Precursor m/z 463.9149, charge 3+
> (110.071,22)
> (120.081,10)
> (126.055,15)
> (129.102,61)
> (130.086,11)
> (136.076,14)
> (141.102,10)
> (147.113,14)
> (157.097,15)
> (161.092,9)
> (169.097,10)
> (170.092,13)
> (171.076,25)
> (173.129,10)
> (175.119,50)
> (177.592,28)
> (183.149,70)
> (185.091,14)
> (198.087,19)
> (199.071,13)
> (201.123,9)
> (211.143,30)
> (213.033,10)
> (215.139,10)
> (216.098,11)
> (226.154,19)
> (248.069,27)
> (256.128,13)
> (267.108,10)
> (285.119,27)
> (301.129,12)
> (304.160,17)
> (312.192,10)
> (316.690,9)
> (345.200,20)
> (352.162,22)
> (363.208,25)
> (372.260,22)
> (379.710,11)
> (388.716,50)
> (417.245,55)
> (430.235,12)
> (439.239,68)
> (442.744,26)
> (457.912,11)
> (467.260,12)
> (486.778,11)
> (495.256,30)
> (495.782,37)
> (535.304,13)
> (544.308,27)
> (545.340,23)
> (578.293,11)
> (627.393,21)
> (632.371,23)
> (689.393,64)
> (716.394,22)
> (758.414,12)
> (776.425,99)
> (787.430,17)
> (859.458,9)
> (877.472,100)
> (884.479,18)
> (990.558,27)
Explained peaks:
mz,ion
175.119,y1 +R
304.160,y2 +E
417.245,y3 +L
545.340,y4 +K
632.371,y5 +S
316.690,y5++
689.393,y6 +G
345.200,y6++
776.425,y7 +S
388.716,y7++
877.472,y8 +T
439.239,y8++
990.558,y9 +L
495.782,y9++
544.308,y10++ +P
363.208,y10+++
216.098,b2 +QS
758.414,y7-H2O
379.710,y7-H2O++
859.458,y8-H2O
430.235,y8-H2O++
486.778,y9-H2O++
535.304,y10-H2O++
198.087,b2-H2O
199.071,b2-NH3
285.119,b3-H2O
495.256,b5-H2O
457.912,precursor-H2O+++
157.097,internal-SP-CO
183.149,internal-PL-CO
185.091,internal-SP
211.143,internal-PL
215.139,internal-LT
312.192,internal-PLT
Peptide candidates:
* QSSPLTSGSKLER, 0.99
PTMs: none; Share of listed intensity explained: 66%; Backbone bonds with an ion: 11 of 12

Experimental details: Sample details: run type: standard. Fragment ions were generated by HCD. These are synthetic peptides, not a digest.